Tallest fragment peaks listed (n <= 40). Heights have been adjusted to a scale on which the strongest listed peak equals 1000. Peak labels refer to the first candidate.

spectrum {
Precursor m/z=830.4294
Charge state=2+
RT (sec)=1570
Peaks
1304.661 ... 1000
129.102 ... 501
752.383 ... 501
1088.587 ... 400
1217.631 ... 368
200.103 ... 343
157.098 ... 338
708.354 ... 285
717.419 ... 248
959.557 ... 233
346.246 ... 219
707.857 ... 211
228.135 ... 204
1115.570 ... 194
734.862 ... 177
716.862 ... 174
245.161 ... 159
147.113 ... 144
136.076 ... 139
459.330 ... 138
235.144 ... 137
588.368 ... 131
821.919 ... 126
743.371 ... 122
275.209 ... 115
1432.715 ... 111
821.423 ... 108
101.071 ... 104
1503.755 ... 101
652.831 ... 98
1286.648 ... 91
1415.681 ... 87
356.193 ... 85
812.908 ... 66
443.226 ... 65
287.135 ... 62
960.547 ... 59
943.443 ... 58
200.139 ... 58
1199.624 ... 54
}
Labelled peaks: imm Q (101.07), a2 (129.10), y1 (147.11), b2 (157.10), int. AQ (200.10), a3 (200.14), b3 (228.14), y2 (275.21), int. AQS (287.14), y3 (346.25), b4 (356.19), b5 (443.23), y4 (459.33), y5 (588.37), y11++ (652.83), y12-H2O++ (707.86), y12-NH3++ (708.35), y12++ (716.86), y6 (717.42), y13-H2O++ (743.37), y13++ (752.38), prec-H2O++ (821.42), prec-NH3++ (821.92), b9 (943.44), y9 (1088.59), y10-H2O (1199.62), y10 (1217.63), y11-H2O (1286.65), y11 (1304.66), y12-NH3 (1415.68), y12 (1432.72), y13 (1503.76)
Best hit: GVAQSEEEIEEIAKK (99%)
Mods: none
Formula: C70H118N18O28
Calculated monoisotopic mass: 1658.8363 Da
Mass error: +4.8 ppm
Explained intensity: 85%
Cleavages seen: 11 of 14
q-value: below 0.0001
Species: Methanococcus maripaludis

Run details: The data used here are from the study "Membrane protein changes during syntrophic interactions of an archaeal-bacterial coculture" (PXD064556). Species listed for the study: Nitratidesulfovibrio vulgaris str. Hildenborough and Methanococcus maripaludis S2. Sample details: treatment: monoculture; material: whole cells; medium: CCMA medium, anaerobic, 37 °C; time: stationary phase. The protein sample was treated with trypsin for digestion. MS/MS on Orbitrap Exploris 480, fragmentation by HCD.